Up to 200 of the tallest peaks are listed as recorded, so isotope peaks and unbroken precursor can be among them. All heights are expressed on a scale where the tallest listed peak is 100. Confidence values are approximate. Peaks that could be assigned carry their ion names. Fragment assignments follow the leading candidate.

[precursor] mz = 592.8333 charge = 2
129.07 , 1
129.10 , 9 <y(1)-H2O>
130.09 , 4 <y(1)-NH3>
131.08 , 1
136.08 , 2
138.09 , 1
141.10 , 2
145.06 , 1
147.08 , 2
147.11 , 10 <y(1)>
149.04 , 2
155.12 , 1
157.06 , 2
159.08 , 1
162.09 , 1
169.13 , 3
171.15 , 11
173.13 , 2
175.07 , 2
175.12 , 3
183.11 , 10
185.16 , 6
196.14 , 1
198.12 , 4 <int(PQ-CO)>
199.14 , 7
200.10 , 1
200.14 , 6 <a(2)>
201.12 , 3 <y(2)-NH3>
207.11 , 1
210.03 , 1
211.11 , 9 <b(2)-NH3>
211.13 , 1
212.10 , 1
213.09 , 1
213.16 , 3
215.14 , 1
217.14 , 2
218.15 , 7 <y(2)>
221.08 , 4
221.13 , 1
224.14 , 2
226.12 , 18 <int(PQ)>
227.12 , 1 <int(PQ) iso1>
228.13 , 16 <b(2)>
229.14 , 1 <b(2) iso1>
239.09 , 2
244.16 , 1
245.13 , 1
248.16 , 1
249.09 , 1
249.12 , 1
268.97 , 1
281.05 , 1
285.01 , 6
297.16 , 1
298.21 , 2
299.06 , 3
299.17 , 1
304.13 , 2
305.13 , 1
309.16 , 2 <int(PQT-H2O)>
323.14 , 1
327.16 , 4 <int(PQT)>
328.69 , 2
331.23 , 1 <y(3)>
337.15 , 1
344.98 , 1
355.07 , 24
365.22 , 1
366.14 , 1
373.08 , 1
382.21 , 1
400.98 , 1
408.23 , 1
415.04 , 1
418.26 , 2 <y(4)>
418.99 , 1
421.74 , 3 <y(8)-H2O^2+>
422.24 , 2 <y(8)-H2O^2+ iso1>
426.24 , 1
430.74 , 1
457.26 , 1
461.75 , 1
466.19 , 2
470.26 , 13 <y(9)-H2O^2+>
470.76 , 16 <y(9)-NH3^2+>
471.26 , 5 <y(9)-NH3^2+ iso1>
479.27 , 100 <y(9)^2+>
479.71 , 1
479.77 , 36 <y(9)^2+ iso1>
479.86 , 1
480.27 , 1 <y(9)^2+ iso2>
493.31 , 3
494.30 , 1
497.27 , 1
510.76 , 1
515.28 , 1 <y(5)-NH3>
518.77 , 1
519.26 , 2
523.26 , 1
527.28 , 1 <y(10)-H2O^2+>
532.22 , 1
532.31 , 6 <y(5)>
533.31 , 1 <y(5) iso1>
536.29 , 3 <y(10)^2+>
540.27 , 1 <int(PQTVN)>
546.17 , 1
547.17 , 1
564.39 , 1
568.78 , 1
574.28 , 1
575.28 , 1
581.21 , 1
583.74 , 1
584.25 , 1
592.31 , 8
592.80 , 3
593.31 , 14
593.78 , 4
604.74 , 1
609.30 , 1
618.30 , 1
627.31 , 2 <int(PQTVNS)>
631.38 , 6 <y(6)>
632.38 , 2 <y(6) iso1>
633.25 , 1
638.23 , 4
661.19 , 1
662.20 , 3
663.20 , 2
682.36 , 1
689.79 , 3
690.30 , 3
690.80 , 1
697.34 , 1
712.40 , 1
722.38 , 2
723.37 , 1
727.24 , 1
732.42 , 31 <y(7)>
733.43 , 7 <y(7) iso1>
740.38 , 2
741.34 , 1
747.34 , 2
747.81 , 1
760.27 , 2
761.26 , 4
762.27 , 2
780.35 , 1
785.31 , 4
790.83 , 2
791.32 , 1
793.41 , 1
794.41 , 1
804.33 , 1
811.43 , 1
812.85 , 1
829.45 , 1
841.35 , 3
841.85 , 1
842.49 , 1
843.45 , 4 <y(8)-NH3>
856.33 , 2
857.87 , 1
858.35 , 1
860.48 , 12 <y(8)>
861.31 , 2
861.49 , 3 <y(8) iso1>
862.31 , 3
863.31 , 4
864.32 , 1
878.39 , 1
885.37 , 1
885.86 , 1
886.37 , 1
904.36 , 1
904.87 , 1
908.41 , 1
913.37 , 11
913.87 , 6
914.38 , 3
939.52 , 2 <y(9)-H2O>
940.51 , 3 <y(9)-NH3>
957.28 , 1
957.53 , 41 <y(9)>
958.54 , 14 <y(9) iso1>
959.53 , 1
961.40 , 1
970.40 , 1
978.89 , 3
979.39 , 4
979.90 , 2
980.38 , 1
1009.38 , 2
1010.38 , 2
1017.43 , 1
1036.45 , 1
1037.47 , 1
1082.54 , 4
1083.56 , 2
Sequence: LNPQTVNSIAK (0.99)
Molecular formula: C51H89N15O17 | Calculated mass: 1183.6561 Da | Mass error: -3.4 ppm | Matched intensity: 56% | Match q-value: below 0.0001 | Observed mass: 1183.652 Da | Stretches of unproven order: none

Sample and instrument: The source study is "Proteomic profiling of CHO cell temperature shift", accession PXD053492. Source organism: Cricetulus griseus. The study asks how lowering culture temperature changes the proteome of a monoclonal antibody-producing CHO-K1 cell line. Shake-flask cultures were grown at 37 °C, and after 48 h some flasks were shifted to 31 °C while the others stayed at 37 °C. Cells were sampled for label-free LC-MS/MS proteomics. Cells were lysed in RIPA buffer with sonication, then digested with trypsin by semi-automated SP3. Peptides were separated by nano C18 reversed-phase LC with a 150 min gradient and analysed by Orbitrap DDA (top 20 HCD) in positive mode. Recorded for this sample: strain: CHO-K1 (monoclonal antibody producing); material: cells; medium: SFM-II; treatment: 37 °C (no shift). Protein digestion was performed with trypsin. The instrument was Orbitrap Eclipse, and the fragmentation method was HCD.